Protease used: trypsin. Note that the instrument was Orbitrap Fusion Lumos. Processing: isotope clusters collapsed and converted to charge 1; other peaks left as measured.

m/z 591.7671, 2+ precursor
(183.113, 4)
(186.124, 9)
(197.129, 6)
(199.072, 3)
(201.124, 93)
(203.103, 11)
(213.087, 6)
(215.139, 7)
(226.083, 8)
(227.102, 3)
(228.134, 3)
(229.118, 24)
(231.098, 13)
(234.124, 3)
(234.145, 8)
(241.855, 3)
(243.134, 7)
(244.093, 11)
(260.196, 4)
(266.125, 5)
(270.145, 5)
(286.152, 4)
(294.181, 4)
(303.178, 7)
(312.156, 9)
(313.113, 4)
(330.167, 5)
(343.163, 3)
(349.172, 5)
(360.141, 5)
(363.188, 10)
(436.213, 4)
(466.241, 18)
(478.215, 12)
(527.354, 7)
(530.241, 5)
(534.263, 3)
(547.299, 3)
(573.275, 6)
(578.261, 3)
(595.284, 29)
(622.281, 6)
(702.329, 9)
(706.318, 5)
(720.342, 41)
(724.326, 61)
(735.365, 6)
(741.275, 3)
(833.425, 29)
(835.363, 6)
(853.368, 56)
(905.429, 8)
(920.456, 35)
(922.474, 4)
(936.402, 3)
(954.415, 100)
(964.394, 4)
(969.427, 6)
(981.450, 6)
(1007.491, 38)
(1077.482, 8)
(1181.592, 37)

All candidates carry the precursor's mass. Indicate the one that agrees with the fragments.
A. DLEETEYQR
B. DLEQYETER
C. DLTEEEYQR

Candidate C, DLTEEEYQR. In terms of matched b and y ions, the counts are 6 for A, 3 for B and 8 for C.

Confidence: firm, 99%
Labelled peaks: 197.129 is LT-H2O internal, 201.124 is a2, 203.103 is TE-CO internal, 213.087 is TE-H2O internal, 215.139 is LT internal, 229.118 is b2, 231.098 is TE internal, 286.152 is y2-NH3, 303.178 is y2, 312.156 is b3-H2O, 330.167 is b3, 360.141 is TEE internal, 466.241 is y3, 578.261 is y4-NH3, 595.284 is y4, 706.318 is y5-H2O, 724.326 is y5, 835.363 is y6-H2O, 853.368 is y6, 936.402 is y7-H2O, 954.415 is y7